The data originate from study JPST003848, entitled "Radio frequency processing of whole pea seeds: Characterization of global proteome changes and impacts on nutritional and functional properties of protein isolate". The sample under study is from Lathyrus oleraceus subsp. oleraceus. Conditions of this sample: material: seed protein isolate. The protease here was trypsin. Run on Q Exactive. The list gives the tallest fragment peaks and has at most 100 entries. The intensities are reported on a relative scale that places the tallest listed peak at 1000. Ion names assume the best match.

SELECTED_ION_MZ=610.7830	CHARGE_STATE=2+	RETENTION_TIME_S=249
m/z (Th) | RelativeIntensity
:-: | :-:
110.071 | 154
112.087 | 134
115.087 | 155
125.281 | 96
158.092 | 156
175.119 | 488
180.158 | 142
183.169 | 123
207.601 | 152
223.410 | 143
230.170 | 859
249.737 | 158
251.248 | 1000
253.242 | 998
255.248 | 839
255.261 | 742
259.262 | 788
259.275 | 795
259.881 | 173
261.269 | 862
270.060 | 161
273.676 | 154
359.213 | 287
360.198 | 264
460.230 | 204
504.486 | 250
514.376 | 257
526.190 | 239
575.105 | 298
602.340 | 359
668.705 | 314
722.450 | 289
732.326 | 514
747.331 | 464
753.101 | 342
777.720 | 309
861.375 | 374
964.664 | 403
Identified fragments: 112.087 Imm-R-NH3; 158.092 y1-NH3+; 175.119 y1+; 230.170 cleaved tag; 359.213 b1+; 360.198 y3+; 732.326 b4+; 747.331 y6+; 861.375 b5+
Best candidate: (+229.16)-EDEEEGQR (confidence 98%)
Modifications: a TMT 6/10/11-plex tag on the N-terminus
Elemental formula: C45[13C]4H78N13[15N]O22
Theoretical neutral mass: 1219.5520 Da
Precursor error: -0.4 ppm
Explained intensity: 25%
Order taken from the database: G6-Q7